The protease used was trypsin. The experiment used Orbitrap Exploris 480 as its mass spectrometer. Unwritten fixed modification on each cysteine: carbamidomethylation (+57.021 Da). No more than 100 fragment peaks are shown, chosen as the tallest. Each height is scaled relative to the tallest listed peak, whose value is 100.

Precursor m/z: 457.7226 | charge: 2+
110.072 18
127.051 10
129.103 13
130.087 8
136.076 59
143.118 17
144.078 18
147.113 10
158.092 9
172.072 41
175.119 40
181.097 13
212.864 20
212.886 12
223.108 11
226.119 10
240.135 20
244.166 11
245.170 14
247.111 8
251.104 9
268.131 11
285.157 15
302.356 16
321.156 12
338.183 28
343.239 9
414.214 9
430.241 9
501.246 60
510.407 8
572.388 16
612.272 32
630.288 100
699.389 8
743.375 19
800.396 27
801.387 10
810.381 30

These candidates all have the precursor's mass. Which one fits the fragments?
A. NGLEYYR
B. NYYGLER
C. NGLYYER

A
Matches (b and y ions) = 8 for A, 2 for B and 6 for C.

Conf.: 99%
Peak assignments:
175.119  y1+
338.183  y2+
501.246  y3+
630.288  y4+
743.375  y5+
800.396  y6+
172.072  b2+
285.157  b3+
158.092  y1-NH3+
321.156  y2-NH3+
268.131  b3-NH3+
144.078  a2+
136.076  immonium Y